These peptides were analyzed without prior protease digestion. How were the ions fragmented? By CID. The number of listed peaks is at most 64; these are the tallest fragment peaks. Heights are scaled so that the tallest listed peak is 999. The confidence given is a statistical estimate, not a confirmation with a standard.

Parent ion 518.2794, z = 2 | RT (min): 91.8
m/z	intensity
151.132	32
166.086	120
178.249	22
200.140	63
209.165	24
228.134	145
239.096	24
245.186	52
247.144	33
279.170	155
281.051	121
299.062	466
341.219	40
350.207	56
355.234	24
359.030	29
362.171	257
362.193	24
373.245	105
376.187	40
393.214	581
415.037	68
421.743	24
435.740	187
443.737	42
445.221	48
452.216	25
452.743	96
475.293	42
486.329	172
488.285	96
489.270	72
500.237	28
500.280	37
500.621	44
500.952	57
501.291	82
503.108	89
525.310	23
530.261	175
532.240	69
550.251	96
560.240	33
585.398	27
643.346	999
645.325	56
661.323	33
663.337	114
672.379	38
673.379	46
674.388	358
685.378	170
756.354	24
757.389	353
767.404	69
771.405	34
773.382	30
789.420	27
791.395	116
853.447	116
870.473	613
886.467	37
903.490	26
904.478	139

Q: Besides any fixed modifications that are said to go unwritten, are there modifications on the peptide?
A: No, nothing to report.

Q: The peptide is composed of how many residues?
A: A total of 9 residues.

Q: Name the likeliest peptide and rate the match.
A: VFDPALNLF
Estimated confidence: 99%

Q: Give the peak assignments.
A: 166.09 is y1+, 200.14 is internal-LN-CO, 228.13 is internal-LN, 247.14 is b2+, 279.17 is y2+, 341.22 is internal-LNL, 362.17 is b3+, 376.19 is y3-NH3+, 393.21 is y3+, 488.29 is y4-H2O+, 489.27 is y4-NH3+, 530.26 is b5+, 643.35 is b6+, 674.39 is y6+, 757.39 is b7+, 771.41 is y7-H2O+, 789.42 is y7+, 853.45 is b8-NH3+, 870.47 is b8+

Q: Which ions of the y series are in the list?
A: y1, y2, y3, y6 and y7.

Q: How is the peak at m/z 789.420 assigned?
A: m/z 789.420 is y7+: the last 7 residues (DPALNLF), charge 1+.

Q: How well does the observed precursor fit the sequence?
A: The deviation from the calculated m/z of 518.2791 is +0.5 ppm.

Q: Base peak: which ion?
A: The ion b6+ gives the peak at m/z 643.346; it corresponds to the first 6 residues (VFDPAL), charge 1+.